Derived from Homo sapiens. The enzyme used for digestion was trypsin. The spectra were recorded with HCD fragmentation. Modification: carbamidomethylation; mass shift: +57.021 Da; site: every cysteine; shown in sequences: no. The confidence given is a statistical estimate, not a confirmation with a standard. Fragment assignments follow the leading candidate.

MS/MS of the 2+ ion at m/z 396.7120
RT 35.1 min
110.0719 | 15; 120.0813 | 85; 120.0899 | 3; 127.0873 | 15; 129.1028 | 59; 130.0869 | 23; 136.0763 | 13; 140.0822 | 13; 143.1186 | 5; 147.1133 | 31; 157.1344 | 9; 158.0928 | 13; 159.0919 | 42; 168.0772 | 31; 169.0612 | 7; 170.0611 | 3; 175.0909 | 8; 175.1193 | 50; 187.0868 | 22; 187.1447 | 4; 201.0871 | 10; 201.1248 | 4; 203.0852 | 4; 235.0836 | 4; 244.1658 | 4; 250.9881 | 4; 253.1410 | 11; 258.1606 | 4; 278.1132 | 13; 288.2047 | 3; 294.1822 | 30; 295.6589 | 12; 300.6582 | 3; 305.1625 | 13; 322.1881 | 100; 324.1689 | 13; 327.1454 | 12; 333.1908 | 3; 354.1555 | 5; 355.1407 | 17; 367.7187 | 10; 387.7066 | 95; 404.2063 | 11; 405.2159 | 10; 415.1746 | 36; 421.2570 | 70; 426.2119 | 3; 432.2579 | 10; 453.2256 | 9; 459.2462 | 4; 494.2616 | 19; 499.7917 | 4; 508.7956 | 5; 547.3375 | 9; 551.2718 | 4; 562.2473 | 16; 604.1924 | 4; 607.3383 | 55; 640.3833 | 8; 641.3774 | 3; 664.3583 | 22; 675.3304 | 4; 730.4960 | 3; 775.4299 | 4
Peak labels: 120.0813 -> immonium F; 158.0928 -> a2; 159.0919 -> immonium W; 168.0772 -> b2-18; 169.0612 -> b2-17; 175.1193 -> y1; 295.6589 -> y4-17^2+; 305.1625 -> y2-17; 322.1881 -> y2; 324.1689 -> y5-17^2+; 354.1555 -> b3-18; 355.1407 -> b3-17; 387.7066 -> p-18^2+; 421.2570 -> y3; 453.2256 -> b4-18; 607.3383 -> y4; 664.3583 -> y5
Best hit: QGWVFR (almost certain, 99%)
Modified residues: none
Chemical formula: C38H53N11O8
Theoretical neutral mass: 791.4079 Da
Mass error: +2.0 ppm
Explained intensity: 56%
Cleavages seen: 5 of 5
Organism: Homo sapiens
Observed mass: 791.409 Da
Order taken from the database: none